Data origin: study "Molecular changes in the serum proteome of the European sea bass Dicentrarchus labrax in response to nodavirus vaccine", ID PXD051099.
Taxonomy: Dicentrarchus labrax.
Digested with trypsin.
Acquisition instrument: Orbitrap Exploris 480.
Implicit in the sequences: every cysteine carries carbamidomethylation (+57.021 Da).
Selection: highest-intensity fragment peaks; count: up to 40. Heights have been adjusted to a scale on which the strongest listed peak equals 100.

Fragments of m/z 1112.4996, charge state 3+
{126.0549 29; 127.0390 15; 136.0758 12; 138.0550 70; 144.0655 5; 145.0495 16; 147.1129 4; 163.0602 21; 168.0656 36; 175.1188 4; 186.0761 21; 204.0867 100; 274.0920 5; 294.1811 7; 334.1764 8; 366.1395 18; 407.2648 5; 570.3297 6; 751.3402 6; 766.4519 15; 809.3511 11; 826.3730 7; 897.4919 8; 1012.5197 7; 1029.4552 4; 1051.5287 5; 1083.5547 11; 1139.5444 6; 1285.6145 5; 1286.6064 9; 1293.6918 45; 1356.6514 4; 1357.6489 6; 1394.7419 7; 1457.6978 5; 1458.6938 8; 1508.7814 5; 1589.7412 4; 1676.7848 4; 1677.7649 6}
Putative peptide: no reliable match